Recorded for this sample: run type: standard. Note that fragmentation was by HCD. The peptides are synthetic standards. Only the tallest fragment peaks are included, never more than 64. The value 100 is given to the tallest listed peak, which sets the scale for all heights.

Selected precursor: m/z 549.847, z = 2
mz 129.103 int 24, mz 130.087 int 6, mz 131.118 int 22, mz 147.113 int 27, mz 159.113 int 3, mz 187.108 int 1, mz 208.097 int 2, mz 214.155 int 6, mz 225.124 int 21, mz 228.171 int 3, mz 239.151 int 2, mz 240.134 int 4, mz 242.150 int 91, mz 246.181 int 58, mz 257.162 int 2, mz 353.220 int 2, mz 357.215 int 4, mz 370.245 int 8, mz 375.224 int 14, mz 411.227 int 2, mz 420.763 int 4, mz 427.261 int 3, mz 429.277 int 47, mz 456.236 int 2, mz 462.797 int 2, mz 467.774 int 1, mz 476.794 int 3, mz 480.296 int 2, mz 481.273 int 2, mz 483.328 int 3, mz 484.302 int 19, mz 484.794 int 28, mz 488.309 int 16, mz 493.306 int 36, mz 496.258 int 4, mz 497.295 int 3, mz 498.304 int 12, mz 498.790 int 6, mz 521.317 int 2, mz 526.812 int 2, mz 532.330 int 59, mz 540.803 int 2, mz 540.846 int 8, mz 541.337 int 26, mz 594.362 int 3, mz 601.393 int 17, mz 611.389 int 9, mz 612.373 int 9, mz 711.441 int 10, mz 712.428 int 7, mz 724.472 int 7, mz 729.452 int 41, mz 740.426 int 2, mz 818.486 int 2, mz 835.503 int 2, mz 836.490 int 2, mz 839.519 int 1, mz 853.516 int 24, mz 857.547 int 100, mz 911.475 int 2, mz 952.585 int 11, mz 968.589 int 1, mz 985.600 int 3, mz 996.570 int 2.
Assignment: LQKQILEVK (99%)
Molecular formula: C50H91N13O14
Share of listed intensity explained: 84%
Bond coverage: 8 of 8
Neutral mass: 1097.679 Da
Order taken from the database: none
Assigned peaks: 857.55 = y7, 242.15 = b2, 246.18 = y2, 429.28 = y7++, 729.45 = y6, 493.31 = y8++, 484.79 = y8-NH3++, 147.11 = y1, 541.34 = prec-NH3++, 129.10 = y1-H2O, 853.52 = b7, 225.12 = b2-NH3, 484.30 = y8-H2O++, 601.39 = y5, 488.31 = y4, 375.22 = y3, 498.30 = b4, 952.59 = b8, 711.44 = y6-H2O, 611.39 = b5, 370.25 = b3, 540.85 = prec-H2O++, 724.47 = b6, 712.43 = y6-NH3, 214.16 = a2, 130.09 = y1-NH3, 357.22 = y3-H2O, 420.76 = y7-NH3++, 228.17 = y2-H2O, 427.26 = b7++, 483.33 = internal-KQIL, 476.79 = b8++, 985.60 = y8, 594.36 = b5-NH3, 257.16 = internal-QK, 480.30 = b4-H2O, 481.27 = b4-NH3, 353.22 = b3-NH3, 836.49 = b7-NH3, 835.50 = b7-H2O